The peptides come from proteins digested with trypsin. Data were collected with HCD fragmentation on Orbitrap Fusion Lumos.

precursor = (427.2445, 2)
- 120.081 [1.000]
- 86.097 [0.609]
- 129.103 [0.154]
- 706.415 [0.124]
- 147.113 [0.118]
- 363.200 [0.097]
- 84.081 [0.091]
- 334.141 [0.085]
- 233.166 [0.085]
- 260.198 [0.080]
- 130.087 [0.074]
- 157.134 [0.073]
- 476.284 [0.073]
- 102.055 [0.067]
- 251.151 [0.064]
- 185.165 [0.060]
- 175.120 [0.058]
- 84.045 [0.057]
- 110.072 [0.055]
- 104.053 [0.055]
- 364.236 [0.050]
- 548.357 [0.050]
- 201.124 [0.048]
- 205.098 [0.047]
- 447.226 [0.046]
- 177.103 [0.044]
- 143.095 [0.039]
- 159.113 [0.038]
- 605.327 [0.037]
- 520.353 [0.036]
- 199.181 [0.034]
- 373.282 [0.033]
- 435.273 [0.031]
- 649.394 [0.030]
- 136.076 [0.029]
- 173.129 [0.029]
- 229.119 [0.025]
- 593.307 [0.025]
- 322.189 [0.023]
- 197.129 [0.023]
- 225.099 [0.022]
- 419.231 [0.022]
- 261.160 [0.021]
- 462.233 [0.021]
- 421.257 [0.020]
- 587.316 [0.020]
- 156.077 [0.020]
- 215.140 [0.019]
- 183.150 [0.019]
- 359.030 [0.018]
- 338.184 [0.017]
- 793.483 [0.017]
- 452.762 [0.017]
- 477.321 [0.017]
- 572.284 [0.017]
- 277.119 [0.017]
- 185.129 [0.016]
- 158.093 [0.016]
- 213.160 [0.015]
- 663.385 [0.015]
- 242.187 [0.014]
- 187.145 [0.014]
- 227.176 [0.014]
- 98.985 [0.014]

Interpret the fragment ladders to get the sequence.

With m/z 427.2445 and charge 2+, the precursor has a neutral mass of 852.474 Da.

y-ion series, C-terminus onward, starting at 19.018 (water plus a proton):
y1 147.113: +128.095 = K
y2 260.198: +113.085 = L/I
y3 373.282: +113.084 = L/I
y4 520.353: +147.071 = F
y5 649.394: +129.041 = E
y6 706.415: +57.021 = G
From the end of the y ladder to the whole peptide (MH+): 147.07 = F

b fragments, read from the N-terminus, starting with one proton (1.007):
b2 205.098: +204.091 = possibly F + G
b3 334.141: +129.043 = E

Record: peptide FGEFILK, matched; mass 852.475 Da, calculated. The ladders do not distinguish L from I.

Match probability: 99%
Interpreted peaks:
84.045	imm E-18
84.081	imm K-17
86.097	imm L/I
102.055	imm E
120.081	imm F
129.103	y1-18
130.087	y1-17
147.113	y1
177.103	a2
199.181	internal IL-28
205.098	b2
227.176	internal IL
233.166	internal FI-28
242.187	y2-18
260.198	y2
261.160	internal FI
277.119	internal EF
334.141	b3
373.282	y3
447.226	internal GEFI
520.353	y4
649.394	y5
706.415	y6